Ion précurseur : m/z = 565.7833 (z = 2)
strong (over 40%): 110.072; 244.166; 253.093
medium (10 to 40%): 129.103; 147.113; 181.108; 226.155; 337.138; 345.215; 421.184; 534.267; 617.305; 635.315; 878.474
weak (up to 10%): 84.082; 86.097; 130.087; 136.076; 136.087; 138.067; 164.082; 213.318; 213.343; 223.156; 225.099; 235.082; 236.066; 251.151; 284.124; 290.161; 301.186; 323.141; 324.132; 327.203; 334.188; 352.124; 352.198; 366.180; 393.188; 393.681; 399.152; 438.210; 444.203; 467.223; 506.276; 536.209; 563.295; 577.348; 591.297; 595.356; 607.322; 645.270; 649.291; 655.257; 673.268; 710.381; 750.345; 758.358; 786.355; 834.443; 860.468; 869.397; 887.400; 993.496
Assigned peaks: y1+ (147.113), y2+ (244.166), y3+ (345.215), y5+ (595.356), y6+ (710.381), y8+ (878.474), y9+ (993.496), b2+ (253.093), b4+ (421.184), b5+ (536.209), b6+ (673.268), b6++ (337.138), b7+ (786.355), b7++ (393.681), b8+ (887.400), b8++ (444.203), y1-H2O+ (129.103), y1-NH3+ (130.087), y2-H2O+ (226.155), y3-H2O+ (327.203), y5-H2O+ (577.348), y8-H2O+ (860.468), b2-H2O+ (235.082), b6-H2O+ (655.257), b8-H2O+ (869.397), a2+ (225.099), a4+ (393.188), a6+ (645.270), a7+ (758.358), HL-CO internal (223.156), HL internal (251.151), DPA internal (284.124), ADH internal (324.132), HLT-H2O internal (334.188), HLT internal (352.198), DHL internal (366.180), DPAD internal (399.152), DHLT internal (467.223), PADHL internal (534.267), PADHLT internal (635.315), imm K-NH3 (84.082), imm L/I (86.097), imm H (110.072)
Best hit: HDPADHLTPK
Estimated confidence: 99%
Theoretical neutral mass: 1129.5516 Da; Matched intensity: 82%; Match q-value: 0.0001; Source protein: Reelin (DPMN_131701, A0A9D4FR46); Location: 2204-2213

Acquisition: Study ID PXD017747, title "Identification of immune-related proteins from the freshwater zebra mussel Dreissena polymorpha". The specimen is from Dreissena polymorpha. Hemolymph centrifuged into hemocytes (Tri-reagent extraction) and plasma (acetone precipitation); short SDS-PAGE migration, single band, trypsin digestion; nanoLC C18 90 min gradient, Q Exactive HF data-dependent Top20, spectral counting. Cleaved with trypsin. These spectra were measured on Q Exactive HF.